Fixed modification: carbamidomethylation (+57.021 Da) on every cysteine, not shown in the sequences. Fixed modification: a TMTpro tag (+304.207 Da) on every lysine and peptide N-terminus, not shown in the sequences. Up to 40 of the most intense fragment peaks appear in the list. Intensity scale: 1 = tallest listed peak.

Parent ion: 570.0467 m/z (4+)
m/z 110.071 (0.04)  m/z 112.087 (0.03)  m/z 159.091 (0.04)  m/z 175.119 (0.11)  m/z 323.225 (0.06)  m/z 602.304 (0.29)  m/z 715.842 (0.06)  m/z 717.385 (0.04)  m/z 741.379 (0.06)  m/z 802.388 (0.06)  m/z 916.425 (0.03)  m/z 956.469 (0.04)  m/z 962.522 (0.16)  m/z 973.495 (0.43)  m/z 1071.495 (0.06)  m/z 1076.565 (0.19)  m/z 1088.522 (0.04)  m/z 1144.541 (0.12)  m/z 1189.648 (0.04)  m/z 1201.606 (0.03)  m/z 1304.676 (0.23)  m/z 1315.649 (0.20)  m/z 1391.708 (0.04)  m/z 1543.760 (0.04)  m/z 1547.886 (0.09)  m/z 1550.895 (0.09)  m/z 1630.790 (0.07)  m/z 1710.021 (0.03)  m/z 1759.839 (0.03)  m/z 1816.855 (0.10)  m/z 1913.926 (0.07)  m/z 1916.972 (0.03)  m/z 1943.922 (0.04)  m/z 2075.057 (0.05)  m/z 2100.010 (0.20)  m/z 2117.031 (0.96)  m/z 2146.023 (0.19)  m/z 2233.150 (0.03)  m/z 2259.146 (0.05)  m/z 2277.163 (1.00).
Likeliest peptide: RGESLDNLDSQRPGSWR (0.99)
Mods: only the fixed ones; Bonds covered: 13 of 16; Residues whose order the peaks leave open: Q11-R12, P13-S15
Ion assignments: 175.119 -> y1, 602.304 -> y5, 973.495 -> y8, 1088.522 -> y9, 1201.606 -> y10, 1315.649 -> y11, 715.842 -> y12²⁺, 1543.760 -> y13, 1630.790 -> y14, 1759.839 -> y15, 1816.855 -> y16, 962.522 -> b6, 1076.565 -> b7, 1189.648 -> b8, 1304.676 -> b9, 1391.708 -> b10, 1916.972 -> b15, 741.379 -> y6-NH3, 956.469 -> y8-NH3, 1071.495 -> y9-NH3, 717.385 -> b4-NH3, 2277.163 -> p, 112.087 -> immonium R-NH3, 159.091 -> immonium W

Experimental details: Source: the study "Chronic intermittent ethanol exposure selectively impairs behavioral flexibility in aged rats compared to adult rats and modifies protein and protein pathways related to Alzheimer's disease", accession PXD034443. The sample derives from Rattus norvegicus. Protease: trypsin. Acquired on Q Exactive HF.